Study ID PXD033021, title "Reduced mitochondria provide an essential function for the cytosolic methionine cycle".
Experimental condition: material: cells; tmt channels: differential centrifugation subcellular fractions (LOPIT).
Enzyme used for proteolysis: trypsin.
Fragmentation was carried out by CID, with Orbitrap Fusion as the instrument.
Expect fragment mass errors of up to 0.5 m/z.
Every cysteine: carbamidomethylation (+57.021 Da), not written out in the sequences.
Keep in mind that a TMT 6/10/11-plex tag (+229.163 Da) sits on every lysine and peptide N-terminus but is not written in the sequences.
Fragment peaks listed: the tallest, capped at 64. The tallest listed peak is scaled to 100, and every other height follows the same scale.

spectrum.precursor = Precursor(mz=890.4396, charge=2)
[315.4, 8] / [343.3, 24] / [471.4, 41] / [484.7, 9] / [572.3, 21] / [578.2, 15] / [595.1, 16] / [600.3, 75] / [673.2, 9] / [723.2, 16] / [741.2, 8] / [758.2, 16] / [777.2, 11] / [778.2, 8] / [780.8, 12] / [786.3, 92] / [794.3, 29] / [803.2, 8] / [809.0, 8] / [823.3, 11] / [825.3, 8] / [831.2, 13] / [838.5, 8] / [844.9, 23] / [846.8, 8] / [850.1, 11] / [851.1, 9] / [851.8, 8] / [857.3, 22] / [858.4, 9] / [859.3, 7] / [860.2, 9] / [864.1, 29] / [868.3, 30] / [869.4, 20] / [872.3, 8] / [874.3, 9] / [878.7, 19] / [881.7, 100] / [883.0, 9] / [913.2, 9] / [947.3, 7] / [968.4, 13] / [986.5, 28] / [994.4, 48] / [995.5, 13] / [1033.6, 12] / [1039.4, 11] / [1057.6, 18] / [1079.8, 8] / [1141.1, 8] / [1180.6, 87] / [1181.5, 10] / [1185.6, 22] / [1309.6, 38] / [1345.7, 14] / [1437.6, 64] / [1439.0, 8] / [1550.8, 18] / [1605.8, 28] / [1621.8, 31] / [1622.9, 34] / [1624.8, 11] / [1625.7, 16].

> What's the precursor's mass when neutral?
The value is 1778.865 Da, the product of (m/z − 1.00728) and 2.

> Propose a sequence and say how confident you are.
LQEWVTAQCMER - 0.99

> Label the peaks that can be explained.
precursor-H2O++ (881.7), b4 (786.3), y9 (1180.6), b3 (600.3), y11 (1437.6), y8 (994.4), b2 (471.4), y10 (1309.6), y6 (794.3), b6 (986.5), b11 (1605.8), b1 (343.3), b8 (1185.6), a3 (572.3), b7 (1057.6), y5 (723.2), y4 (595.1), y4-NH3 (578.2), b9 (1345.7), y8 M+1 (995.5), y9 M+1 (1181.5)

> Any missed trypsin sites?
No.

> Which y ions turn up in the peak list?
y4, y5, y6, y8, y9, y10 and y11.